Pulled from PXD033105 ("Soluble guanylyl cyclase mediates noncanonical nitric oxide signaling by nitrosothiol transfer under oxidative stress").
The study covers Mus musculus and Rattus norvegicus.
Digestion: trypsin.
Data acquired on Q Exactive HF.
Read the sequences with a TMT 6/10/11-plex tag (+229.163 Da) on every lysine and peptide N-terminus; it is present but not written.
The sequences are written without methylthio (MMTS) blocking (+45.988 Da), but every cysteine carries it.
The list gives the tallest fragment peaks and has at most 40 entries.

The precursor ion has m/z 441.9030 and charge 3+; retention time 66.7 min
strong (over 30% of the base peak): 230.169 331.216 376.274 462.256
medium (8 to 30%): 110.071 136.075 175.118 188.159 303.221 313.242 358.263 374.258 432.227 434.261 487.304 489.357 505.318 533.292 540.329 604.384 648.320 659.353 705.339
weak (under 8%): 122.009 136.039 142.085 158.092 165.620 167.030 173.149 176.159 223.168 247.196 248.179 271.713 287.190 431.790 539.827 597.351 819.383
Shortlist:
  TMADGNEK	secure
PTMs: only the fixed ones; Formula: C49[13C]8H96N12[15N]2O19S; Monoisotopic mass: 1322.6906 Da; Precursor error: -2.6 ppm; Backbone bonds with an ion: 7 of 7; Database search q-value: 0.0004
Fragment assignments: intact tag 230.169, y1 376.274, b1 331.216, b2 462.256, b3 533.292, y2 505.318, b4 648.320, b5 705.339, a1 303.221, a2 434.261, y2-H2O 487.304, y1-H2O 358.263, y4-NH3 659.353, b6 819.383